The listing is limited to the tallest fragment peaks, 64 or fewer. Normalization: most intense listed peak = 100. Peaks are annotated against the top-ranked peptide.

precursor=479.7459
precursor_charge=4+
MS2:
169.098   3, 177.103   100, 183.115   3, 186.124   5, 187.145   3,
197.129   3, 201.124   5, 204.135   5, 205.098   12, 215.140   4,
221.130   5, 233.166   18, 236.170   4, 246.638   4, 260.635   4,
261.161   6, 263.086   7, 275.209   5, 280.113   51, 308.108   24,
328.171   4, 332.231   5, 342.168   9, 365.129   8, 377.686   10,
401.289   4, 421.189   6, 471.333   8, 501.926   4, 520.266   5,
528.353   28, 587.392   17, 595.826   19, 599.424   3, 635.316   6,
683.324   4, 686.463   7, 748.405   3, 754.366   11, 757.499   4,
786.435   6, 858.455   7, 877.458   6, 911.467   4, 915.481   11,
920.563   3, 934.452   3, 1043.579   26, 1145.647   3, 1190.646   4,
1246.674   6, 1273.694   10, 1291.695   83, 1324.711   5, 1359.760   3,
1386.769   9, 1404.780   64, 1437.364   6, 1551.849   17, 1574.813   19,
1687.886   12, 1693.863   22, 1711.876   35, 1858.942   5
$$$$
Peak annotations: y1 +K[+57.0215] at 204.135, y2 +K at 332.231, y4 +PV at 528.353, y6 +EE at 786.435, y7 +E at 915.481, y8 +K at 1043.579, y9 +F at 1190.646, y9^2 at 595.826, y10 +T at 1291.695, y11 +I at 1404.780, y12 +F at 1551.849, y13 +C[+57.0215] at 1711.876, y14 +F at 1858.942, b2 +GF at 205.098, b3 +C[+57.0215] at 365.129, y1-H2O at 186.124, y10-H2O at 1273.694, y11-H2O at 1386.769, y13-H2O at 1693.863, a2 at 177.103, internal-IT-CO at 187.145, internal-PV at 197.129, internal-IT at 215.140, internal-FI-CO at 233.166, internal-FI at 261.161, internal-FC[+57.0215]-CO at 280.113, internal-FC[+57.0215] at 308.108, internal-C[+57.0215]FI at 421.189
Best match: GFC[+57.0215]FITFKEEEPVKK[+57.0215] - 50% or GFC[+57.0215]FITFKEEEPVK[+57.0215]K - 10% or GFC[+57.0215]FITFKEEE[+57.0215]PVKK - 5% or anything else - 35%
The peaks do not settle the modification site.
Observed mass: 1914.954 Da

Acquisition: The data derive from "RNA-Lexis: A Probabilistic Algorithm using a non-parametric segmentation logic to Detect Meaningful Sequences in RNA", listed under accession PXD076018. The origin of the sample is Homo sapiens. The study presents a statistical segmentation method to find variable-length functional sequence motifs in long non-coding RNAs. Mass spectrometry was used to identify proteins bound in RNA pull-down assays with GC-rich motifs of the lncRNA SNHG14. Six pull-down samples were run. enzyme=trypsin. Instrument for these spectra: Orbitrap Exploris 480. The software merged each recognised isotope cluster into one peak at charge 1.